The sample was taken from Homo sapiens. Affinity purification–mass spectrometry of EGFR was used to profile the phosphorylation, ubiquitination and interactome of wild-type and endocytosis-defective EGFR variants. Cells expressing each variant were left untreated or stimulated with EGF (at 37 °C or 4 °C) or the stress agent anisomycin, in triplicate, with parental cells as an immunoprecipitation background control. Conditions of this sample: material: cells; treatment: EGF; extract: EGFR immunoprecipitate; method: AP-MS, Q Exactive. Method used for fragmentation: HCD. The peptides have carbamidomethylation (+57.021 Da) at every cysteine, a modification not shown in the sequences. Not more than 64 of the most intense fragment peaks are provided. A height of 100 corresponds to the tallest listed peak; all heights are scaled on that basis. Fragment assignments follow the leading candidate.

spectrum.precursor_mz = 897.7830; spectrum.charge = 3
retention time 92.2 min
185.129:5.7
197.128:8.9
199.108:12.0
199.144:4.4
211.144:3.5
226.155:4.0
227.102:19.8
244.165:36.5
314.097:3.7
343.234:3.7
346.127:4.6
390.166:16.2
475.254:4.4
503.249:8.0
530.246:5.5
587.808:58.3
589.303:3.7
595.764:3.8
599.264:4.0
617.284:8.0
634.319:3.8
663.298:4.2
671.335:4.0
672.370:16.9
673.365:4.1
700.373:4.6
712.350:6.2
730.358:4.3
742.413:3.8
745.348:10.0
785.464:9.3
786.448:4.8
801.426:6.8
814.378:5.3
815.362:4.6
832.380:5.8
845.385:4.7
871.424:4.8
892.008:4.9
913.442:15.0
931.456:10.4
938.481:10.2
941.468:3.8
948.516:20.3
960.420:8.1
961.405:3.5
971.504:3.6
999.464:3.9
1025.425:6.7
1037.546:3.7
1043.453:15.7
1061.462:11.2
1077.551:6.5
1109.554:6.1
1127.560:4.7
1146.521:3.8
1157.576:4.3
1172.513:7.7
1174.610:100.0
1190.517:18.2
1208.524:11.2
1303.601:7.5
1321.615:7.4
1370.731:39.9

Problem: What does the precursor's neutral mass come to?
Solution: First m/z − 1.00728, then × 3: 2690.327 Da.

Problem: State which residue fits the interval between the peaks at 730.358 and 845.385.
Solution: gap=115.027; residue=aspartate (D); residue mass=115.027

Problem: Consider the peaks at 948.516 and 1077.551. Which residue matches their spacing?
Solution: Gap 129.035: glutamate (E), residue mass 129.043.

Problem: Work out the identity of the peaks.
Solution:
185.129: b2
197.128: int PV
199.108: int PE-CO
211.144: int LP
226.155: y2-H2O
227.102: int PE
244.165: y2
343.234: y3
346.127: int TED
390.166: int PEY
503.249: int PEYI
530.246: b5
587.808: y10^2
599.264: b6-H2O
617.284: b6
672.370: y6
712.350: b7-H2O
730.358: b7
742.413: y13^2
745.348: int PEYINQ
845.385: b8
948.516: y8
960.420: b9
1043.453: b10-H2O
1061.462: b10
1077.551: y9
1157.576: y10-NH3
1174.610: y10
1190.517: b11-H2O
1208.524: b11
1303.601: b12-H2O
1321.615: b12
1370.731: y12

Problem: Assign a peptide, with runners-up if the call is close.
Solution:
1. ALTEDSIDDTFLPVPEYINQSVPK: very high, 99%